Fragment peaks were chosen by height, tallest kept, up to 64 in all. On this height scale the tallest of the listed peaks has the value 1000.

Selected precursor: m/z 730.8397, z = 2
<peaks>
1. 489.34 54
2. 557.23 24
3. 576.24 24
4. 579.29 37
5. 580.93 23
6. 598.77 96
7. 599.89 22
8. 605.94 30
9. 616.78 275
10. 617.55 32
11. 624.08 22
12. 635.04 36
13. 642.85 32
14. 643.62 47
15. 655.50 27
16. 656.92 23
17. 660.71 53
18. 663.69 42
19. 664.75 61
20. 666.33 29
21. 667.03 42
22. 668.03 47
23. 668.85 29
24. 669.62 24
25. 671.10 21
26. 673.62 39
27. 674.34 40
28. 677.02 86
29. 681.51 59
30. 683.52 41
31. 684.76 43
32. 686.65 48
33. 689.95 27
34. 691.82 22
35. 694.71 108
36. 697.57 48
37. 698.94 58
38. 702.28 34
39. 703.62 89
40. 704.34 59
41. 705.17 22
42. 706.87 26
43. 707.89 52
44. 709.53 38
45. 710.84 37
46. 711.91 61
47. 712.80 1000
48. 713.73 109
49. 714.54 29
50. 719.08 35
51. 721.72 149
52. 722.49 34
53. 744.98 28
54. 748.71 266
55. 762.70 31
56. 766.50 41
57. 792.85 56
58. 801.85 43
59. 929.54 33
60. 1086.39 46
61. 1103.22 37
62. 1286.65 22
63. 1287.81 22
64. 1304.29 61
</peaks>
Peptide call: (+229.16)-QSSHC(+57.02)QEAER
Reliability: highly likely
Modified residues: a TMT 6/10/11-plex tag on the N-terminus and carbamidomethylation on C5
Chemical formula: C54[13C]4H94N19[15N]O22S
Calculated mass: 1459.6677 Da
Error: -1.9 ppm
Share of listed intensity explained: 5%
Neutral mass: 1459.665 Da
Order not shown by the fragments: Q1-E9
Fragment ions: 721.72 -> p-18(2+) | 1286.65 -> b9 | 1287.81 -> b9 iso1

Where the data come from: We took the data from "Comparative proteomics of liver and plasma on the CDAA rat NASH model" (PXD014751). organism=Rattus norvegicus. Digestion protease: trypsin. Instrument: Orbitrap Fusion Lumos, CID. Fragment tolerance: 0.5 m/z.